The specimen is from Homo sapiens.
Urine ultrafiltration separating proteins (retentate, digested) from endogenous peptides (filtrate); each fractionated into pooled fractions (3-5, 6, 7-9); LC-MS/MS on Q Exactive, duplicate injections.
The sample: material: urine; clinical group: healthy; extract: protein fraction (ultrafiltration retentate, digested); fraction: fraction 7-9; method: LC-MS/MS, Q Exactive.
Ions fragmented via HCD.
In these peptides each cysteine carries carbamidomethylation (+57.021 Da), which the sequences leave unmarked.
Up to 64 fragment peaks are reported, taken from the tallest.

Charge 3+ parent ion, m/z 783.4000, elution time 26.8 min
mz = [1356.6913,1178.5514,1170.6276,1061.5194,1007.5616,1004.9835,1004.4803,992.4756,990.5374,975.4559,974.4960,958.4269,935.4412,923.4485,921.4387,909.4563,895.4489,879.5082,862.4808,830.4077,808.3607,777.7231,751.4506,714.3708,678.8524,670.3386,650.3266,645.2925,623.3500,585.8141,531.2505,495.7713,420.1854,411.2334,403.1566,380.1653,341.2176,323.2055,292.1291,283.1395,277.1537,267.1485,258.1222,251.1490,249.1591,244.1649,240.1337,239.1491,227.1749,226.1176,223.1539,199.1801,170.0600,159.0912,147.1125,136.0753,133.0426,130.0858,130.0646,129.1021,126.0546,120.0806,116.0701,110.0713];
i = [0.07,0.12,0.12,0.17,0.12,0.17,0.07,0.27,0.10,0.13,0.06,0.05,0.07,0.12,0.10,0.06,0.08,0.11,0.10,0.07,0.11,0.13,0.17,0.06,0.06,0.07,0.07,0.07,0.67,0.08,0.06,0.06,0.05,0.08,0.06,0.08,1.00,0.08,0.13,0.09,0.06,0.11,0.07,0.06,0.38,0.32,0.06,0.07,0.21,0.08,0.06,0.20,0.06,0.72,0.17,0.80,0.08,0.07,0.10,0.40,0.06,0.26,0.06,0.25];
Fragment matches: 147.1125 is y1 +K, 244.1649 is y2 +P, 341.2176 is y3 +P, 623.3500 is y6 +PGQ, 751.4506 is y7 +K, 879.5082 is y8 +Q, 1007.5616 is y9 +Q, 1170.6276 is y10 +Y, 585.8141 is y10^2, 1356.6913 is y11 +W, 678.8524 is y11^2, 714.3708 is y12^2 +A, 403.1566 is b4, 531.2505 is b5 +K, 645.2925 is b6 +N, 808.3607 is b7 +Y, 921.4387 is b8 +L, 992.4756 is b9 +A, 1178.5514 is b10 +W, 1004.4803 is b17^2, 129.1021 is y1-18, 130.0858 is y1-17, 323.2055 is y3-18, 862.4808 is y8-17, 990.5374 is y9-17, 495.7713 is y9-17^2, 670.3386 is y11-17^2, 975.4559 is b9-17, 777.7231 is prec-17^3, 226.1176 is QP internal, 249.1591 is YL-28 internal, 258.1222 is AW internal, 277.1537 is YL internal, 283.1395 is PGQ internal, 292.1291 is YQ internal, 411.2334 is QKPG internal, 420.1854 is YQQ internal, 136.0753 is immonium Y, 159.0912 is immonium W, 1004.9835 is b17^2+i
Rank 1: SSNNKNYLAWYQQKPGQPPK [99%]
Modified residues: none
Chemical formula: C106H158N30O31
Calculated monoisotopic mass: 2347.1709 Da
Precursor error: +3.1 ppm
Explained intensity: 75%
Backbone bonds with an ion: 14 of 19
Protein: Immunoglobulin kappa variable 4-1 (IGKV4-1, P06312)
Location: 52-71
Neutral mass: 2347.178 Da